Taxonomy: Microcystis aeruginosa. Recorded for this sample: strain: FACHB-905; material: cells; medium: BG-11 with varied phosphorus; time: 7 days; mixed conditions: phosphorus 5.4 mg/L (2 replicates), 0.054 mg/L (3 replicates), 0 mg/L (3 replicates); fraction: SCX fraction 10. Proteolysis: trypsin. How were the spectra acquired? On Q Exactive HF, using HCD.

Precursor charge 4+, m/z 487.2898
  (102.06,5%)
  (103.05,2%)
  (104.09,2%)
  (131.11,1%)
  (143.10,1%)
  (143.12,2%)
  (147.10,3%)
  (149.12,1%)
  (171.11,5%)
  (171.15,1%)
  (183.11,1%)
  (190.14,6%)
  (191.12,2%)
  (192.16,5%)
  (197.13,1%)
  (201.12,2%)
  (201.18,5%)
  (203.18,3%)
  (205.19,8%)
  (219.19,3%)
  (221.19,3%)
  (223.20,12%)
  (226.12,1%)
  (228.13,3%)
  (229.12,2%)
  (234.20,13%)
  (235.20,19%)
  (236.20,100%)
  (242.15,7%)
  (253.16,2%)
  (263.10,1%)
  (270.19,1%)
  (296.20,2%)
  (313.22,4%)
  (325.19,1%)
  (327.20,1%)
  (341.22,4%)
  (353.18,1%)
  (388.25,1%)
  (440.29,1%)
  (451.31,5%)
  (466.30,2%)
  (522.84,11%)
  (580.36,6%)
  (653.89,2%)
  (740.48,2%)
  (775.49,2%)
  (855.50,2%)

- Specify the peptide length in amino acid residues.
  Its length is 15 residues.

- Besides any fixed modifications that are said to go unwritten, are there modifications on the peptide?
  Yes. Modification entry: an iTRAQ 8-plex tag on K15.

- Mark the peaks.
  522.84 y_6(2+), 242.15 b_3, 580.36 y_7(2+), 171.11 b_2, 451.31 y_1, 102.06 imm. E, 313.22 a_4, 341.22 b_4, 775.49 y_4, 466.30 y_5(2+), 653.89 y_8(2+), 143.12 a_2, 388.25 y_4(2+), 440.29 b_5

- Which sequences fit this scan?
  LGAVVEAFDIRPQVK(itraq8) 0.99

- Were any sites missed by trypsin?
  No missed cleavages.